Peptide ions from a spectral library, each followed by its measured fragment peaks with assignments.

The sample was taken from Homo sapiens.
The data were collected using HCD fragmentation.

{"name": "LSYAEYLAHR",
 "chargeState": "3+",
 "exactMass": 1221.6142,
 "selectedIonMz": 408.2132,
 "masses": [110.0719,120.0812,125.1076,129.1026,136.0759,136.0861,141.1024,143.1181,147.1132,155.1179,159.0920,173.0924,173.1287,175.1193,183.1132,199.1809,200.1396,200.1577,201.0872,201.1235,207.1135,223.1080,228.1346,235.1073,251.1034,252.1453,265.1190,272.1717,279.1710,295.1516,299.2075,312.1780,322.1410,327.2022,330.1859,341.2166,346.1766,360.2243,364.1501,366.9284,381.2145,383.2152,384.1698,385.2565,385.6997,390.2346,390.7396,412.2914,430.2233,451.1810,473.3082,496.3003,511.7568,532.3093,555.2725,571.3349,586.3924,645.3965,659.3628,699.4831,770.3923,788.4054,841.4313,859.4435],
 "heights": [10,4,3,13,100,4,6,5,10,24,6,6,27,36,15,5,85,5,15,16,28,89,21,24,32,5,5,32,4,6,6,22,12,6,14,4,4,29,20,4,4,65,4,14,13,6,10,4,23,4,40,59,12,3,17,11,77,9,91,4,5,65,4,93],
 "assignment": ["imm(H)","","","","imm(Y)","","","","","","","int AE-CO","a2","y1","b2-H2O","","","","int AE","b2","int YA-CO","int SY-CO","","int YA","int SY","","","","","y2-NH3","","y2","int SYA","","y5++","","b3-H2O","","int YAE","","","y3","","","y6-H2O++","","","","y7++","int SYAE","","y4","y8++","","y9++","","","","y5","","y6-H2O","y6","y7-H2O","y7"]}
Reliability: 99%

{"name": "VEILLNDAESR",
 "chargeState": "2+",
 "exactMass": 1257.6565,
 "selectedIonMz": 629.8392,
 "masses": [110.0730,120.0826,129.1038,136.0773,175.1207,183.1156,199.1828,201.1256,213.1621,215.1412,227.1779,229.1208,243.1373,245.1278,262.1542,314.2103,324.1964,338.2106,342.2061,356.2218,391.1975,410.2713,427.2969,455.2907,462.2362,469.3066,577.2656,674.2775,691.3079,702.2759,716.4105,787.3608,804.3935,815.3713,899.4618,900.4551,917.4783,1013.5450,1030.5651,1159.6024],
 "heights": [1,3,4,6,6,1,16,38,1,4,13,100,4,1,16,3,1,3,43,6,4,2,5,11,20,2,12,5,59,1,1,5,82,1,1,2,62,2,39,3],
 "assignment": ["","","","","y1","","int IL-CO","a2","","int EI-CO","int IL","b2","int EI","y2-NH3","y2","a3","b3-H2O","int EIL-H2O","b3","int EIL","y3","","a4","b4","y4","int EILL","y5","y6-NH3","y6","","","y7-NH3","y7","","y8-H2O","y8-NH3","y8","y9-NH3","y9","y10"]}
Reliability: 99%

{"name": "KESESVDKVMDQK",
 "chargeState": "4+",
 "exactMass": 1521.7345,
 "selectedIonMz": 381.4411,
 "masses": [101.0713,102.0548,104.0527,110.0714,120.0805,129.0655,129.1019,130.0496,130.0858,133.1271,136.0753,137.1161,147.1121,153.1018,159.1123,167.0808,171.0756,171.1117,185.1271,187.1069,199.0708,209.0917,217.0813,226.1178,233.1640,239.1491,240.1339,241.1162,244.1290,257.1583,258.1439,275.1709,325.1855,327.1650,343.1971,345.1762,362.2020,374.7039,383.2308,388.1955,390.1965,395.2290,414.2689,423.7095,432.2163,438.7184,439.2170,442.2628,474.2238,481.7515,482.2590,501.1996,502.2160,505.1885,521.2366,543.2401,561.2501,567.7550,589.2626,620.3044,648.2638,652.2560,748.4014,863.4244],
 "heights": [4,21,4,9,26,3,100,9,12,4,10,11,13,4,24,4,3,4,4,7,7,12,4,18,19,3,18,4,16,22,51,29,7,7,8,17,10,4,4,3,9,15,3,4,26,4,7,4,17,3,5,26,4,10,22,12,8,4,13,28,30,19,4,4],
 "assignment": ["imm(Q)","imm(E)","imm(M)","","","","y1-H2O","","y1-NH3","","","","y1","","","","","","","","","","","","","","b2-H2O","b2-NH3","","y2-H2O","b2","y2","","b3-H2O","int VDK","b3","","y6++","","","y3","","","","y7++","","","int VDKV","","y8++","","","","","y4","b5-H2O","b5","","","y5","","","y6","y7"]}
Reliability: 99%

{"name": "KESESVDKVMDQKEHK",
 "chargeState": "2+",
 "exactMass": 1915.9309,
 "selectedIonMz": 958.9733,
 "masses": [110.0714,129.1019,266.1600,284.1706,395.2043,413.2133,474.2161,561.2496,562.8243,613.3699,634.3442,651.3549,652.3448,660.3209,669.3635,714.3764,721.4105,726.8928,727.3922,770.4576,775.3410,784.3936,788.4688,817.3892,821.8843,830.3982,871.9184,877.4166,878.4083,885.9136,894.9252,895.4232,903.4335,904.4225,915.4323,941.4478,942.4333,949.9648,950.4646,951.9537,984.4992,1002.5142,1014.5004,1015.4913,1133.5400,1142.5879,1144.6016,1219.6201,1223.5796,1230.5277,1248.5717,1257.6194,1356.6782,1376.6298,1377.6244,1427.7330,1441.7681,1443.7292,1453.7811,1504.7412,1505.7432,1615.7465,1616.7396,1633.7628],
 "heights": [14,24,25,55,6,14,15,5,6,4,5,7,15,13,51,87,20,19,60,4,53,14,4,4,5,27,7,4,6,44,42,57,19,5,24,13,4,71,100,8,5,24,20,11,12,38,13,5,7,5,45,24,5,7,8,48,6,13,26,5,7,5,8,16],
 "assignment": ["imm(H)","y1-H2O","y2-H2O","y2","y3-H2O","y3","b4","b5","","","","y5-H2O","y5-NH3","b6","y5","","","","","","b7","y6","","b14++","y14-NH3++","y14++","","b15-NH3++","","b15++","y15++","y15++ isotope","b8","","y7","","","precursor-H2O++","precursor-NH3++","","b9-H2O","b9","y8","","b10","y9","","","","","b11","y10","y11","b12","b12 isotope","","","y12","","b13","b13 isotope","b14-H2O","b14-NH3","b14"]}
Reliability: 99%

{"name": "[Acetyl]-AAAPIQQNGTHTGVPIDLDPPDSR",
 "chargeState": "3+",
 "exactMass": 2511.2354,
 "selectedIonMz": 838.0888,
 "masses": [110.0718,157.0979,175.1200,183.1501,185.0930,211.1451,228.1352,256.1303,257.1304,262.1522,286.1462,310.1415,326.1723,339.2043,353.1864,377.1800,411.2608,415.1824,439.2577,441.2022,467.2626,474.2339,508.7492,511.2526,517.7582,518.2581,553.2801,554.2842,562.7876,567.2877,567.7913,571.2863,686.3128,778.3577,799.4062,877.4339,878.4247,906.4142,914.4272,923.4348,1034.5089,1105.5771,1106.5687,1115.5687,1116.5571,1124.5618,1129.5682,1133.5735,1289.6375,1388.6980,1459.7117,1686.8771,1687.8519],
 "heights": [1,3,2,16,42,7,3,11,2,29,3,2,9,5,2,5,2,3,2,1,1,2,2,3,2,2,7,12,3,1,1,100,2,1,2,1,1,1,5,2,1,2,2,1,2,8,1,8,1,2,2,3,4],
 "assignment": ["imm(H)","a2","y1","int PI-CO","b2","int PI","a3","b3","","y2","y5++","int DPP","int PID","int PIQ","b4","y3","","","int PIDL","int DLDP","int PIQQ","y4","","","","","y5-H2O","int PIDLD","y10++","","","y5","y6","","y7","","","","y8","","","","","","","y10","","","b13","b14","","",""]}
Reliability: 99%

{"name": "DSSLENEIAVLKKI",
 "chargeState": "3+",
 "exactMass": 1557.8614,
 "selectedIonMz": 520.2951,
 "masses": [115.0505,129.1023,130.0499,130.0864,139.0500,147.1128,149.0447,150.0449,155.1178,157.0604,167.0555,168.0556,173.1284,175.0713,185.0556,201.1234,203.0660,215.1394,223.0633,226.0822,239.0946,240.0947,242.1862,243.1336,244.0929,254.0775,260.1966,272.0876,281.0509,284.1969,290.0971,299.0614,301.0592,344.9762,346.9753,355.1256,357.1765,359.0283,361.0258,373.1340,385.1703,388.2914,415.0363,416.0360,417.0338,468.2078,486.2194,496.8321,501.3758,514.3301,525.3745,569.8439,573.2553,578.8505,600.4438,635.3923,671.4809,678.9067,757.3007,775.3039,784.5629,913.6038,1027.6520,1156.6827],
 "heights": [3,15,15,4,4,8,14,3,4,7,25,6,26,54,10,13,20,6,5,10,7,4,10,5,18,7,10,18,11,3,4,100,30,14,6,5,7,10,7,7,5,11,15,22,15,4,4,4,23,9,9,17,6,19,26,18,67,22,4,5,22,6,15,7],
 "assignment": ["","","","","","","","","","","","","int SL-CO","a2","b2-H2O","int SL","b2","int LE-CO","","int EN-H2O","","","y2-H2O","int LE","int EN","","y2","b3-H2O","","int IAV","b3","","","","","int ENE-H2O","int LEN","","","int ENE","b4-H2O","y3","","","","","int LENE","","y4","y9++","","y10-H2O++","","y10++","y5","y11++","y6","y12++","b7-H2O","b7","y7","y8","y9","y10"]}
Reliability: 99%